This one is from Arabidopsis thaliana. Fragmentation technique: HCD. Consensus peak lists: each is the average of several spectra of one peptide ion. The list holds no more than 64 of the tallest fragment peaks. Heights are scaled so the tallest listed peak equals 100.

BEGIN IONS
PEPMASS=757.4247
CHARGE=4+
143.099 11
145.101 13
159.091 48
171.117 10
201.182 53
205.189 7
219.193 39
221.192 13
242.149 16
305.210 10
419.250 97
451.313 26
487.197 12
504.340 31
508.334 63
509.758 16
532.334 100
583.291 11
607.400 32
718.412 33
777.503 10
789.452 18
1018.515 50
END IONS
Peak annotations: 451.313 -> y1 +K[iTRAQ8plex] | 508.334 -> y2 +G | 607.400 -> y3 +V | 777.503 -> y5 +GI | 419.250 -> b1 +[iTRAQ8plex]-N | 532.334 -> b2 +I | 718.412 -> b3 +W | 789.452 -> b4 +A | 1018.515 -> b6 +ND | 504.340 -> a2 | 242.149 -> internal LQ | 159.091 -> immonium W | 305.210 -> tag ion
Putative peptide: [iTRAQ8plex]-NIWANDFAASLSTLQALEGIVGK[iTRAQ8plex] - 90%
PTMs: an iTRAQ 8-plex tag on the N-terminus and an iTRAQ 8-plex tag on K23
Formula: C123[13C]14H220N34[15N]2O40
Calculated monoisotopic mass: 3025.6698 Da
Matched intensity: 74%
Cleavages seen: 9 of 22
Source protein: 5-methyltetrahydropteroyltriglutamate--homocysteine methyltransferase 1 (MS1, O50008)
Protein positions: 297-319
Species: Arabidopsis thaliana
Order taken from the database: N5-D6, F7-E18, G19-I20